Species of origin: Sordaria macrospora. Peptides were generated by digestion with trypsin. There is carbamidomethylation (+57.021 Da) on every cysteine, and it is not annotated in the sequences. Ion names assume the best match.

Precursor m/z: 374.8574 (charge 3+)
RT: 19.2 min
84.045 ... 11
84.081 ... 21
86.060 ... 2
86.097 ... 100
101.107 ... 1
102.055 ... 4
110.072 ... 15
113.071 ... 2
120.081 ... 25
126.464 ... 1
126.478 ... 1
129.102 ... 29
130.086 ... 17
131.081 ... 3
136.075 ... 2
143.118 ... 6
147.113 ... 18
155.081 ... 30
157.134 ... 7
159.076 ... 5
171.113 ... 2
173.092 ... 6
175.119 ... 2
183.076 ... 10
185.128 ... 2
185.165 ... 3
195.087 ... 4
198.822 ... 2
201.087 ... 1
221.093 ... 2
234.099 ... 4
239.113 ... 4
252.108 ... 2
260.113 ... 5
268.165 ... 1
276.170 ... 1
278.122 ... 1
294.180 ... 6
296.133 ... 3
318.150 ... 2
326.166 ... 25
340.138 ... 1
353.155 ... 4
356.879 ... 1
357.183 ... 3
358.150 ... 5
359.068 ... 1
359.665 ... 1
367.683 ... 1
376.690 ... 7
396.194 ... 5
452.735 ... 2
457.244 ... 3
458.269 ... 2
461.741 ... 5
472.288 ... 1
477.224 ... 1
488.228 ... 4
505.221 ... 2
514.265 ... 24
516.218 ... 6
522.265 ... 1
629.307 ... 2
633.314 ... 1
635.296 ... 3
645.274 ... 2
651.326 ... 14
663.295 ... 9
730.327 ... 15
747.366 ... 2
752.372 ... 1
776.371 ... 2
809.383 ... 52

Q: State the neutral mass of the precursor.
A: 1121.550 Da, found by subtracting 1.00728 from the m/z and multiplying the difference by 3.

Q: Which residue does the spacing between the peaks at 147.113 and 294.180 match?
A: Spacing 147.067 -> phenylalanine (F), residue mass 147.068.

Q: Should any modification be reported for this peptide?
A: No, none.

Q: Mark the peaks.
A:
147.113,y1 +K
294.180,y2 +F
457.244,y3 +Y
514.265,y4 +G
651.326,y5 +H
326.166,y5^2
752.372,y6 +T
376.690,y6^2
461.741,y8^2 +LG
201.087,b2 +EA
129.102,y1-H2O
130.086,y1-NH3
276.170,y2-H2O
367.683,y6-H2O^2
396.194,y7-H2O^2
452.735,y8-H2O^2
183.076,b2-H2O
102.055,a1
173.092,a2
131.081,GT-CO internal
143.118,LG-CO internal
157.134,AL-CO internal
159.076,GT internal
171.113,LG internal
185.128,AL internal
195.087,HG internal
221.093,GY internal
239.113,TH internal
278.122,GTH-H2O internal
296.133,GTH internal
353.155,GTHG internal
358.150,HGY internal
505.221,HGYF internal
84.045,Imm-E-H2O
84.081,Imm-K-NH3
86.097,Imm-L/I
101.107,Imm-K
110.072,Imm-H
120.081,Imm-F
136.075,Imm-Y

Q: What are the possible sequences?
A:
#1 EALGTHGYFK (confidence 0.99)

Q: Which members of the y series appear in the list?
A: y1, y2, y3, y4, y5, y6 and y8.

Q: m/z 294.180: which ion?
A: At m/z 294.180: y2, corresponding to the last 2 residues (FK), charge 1+.